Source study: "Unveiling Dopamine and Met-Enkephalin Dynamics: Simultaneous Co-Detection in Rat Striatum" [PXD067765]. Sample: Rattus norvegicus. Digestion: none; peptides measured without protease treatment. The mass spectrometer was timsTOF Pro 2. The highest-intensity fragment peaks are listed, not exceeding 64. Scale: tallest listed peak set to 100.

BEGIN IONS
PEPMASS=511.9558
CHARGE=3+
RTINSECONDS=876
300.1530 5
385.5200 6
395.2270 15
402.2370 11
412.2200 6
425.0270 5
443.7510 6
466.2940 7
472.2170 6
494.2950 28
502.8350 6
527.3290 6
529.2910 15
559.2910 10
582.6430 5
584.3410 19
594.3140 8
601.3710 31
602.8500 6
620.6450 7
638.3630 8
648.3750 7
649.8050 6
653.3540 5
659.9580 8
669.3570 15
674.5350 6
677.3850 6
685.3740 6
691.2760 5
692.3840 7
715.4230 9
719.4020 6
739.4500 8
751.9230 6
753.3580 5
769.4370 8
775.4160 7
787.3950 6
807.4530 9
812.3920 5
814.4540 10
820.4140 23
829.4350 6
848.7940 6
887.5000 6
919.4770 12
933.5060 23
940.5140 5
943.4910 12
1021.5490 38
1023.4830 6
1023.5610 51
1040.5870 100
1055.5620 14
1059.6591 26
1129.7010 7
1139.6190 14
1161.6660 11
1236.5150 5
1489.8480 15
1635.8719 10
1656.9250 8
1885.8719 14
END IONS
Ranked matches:
1) PPTVVPGGDLAKVQR 0.90
Modified residues: none
Molecular formula: C68H116N20O20
Calculated mass: 1532.8675 Da
Precursor neutral mass: 1532.846 Da
Order not fixed by the main ion series: P1-V4, G8-D9, A11-K12, V13-R15
Assigned peaks:
  300.1530 internal DLA
  395.2270 b4
  402.2370 y3
  443.7510 y8++
  466.2940 a5
  494.2950 b5
  584.3410 y5-NH3
  601.3710 y5
  648.3750 b7
  820.4140 b9
  933.5060 b10
  943.4910 y9
  1023.5610 y10-NH3
  1040.5870 y10
  1139.6190 y11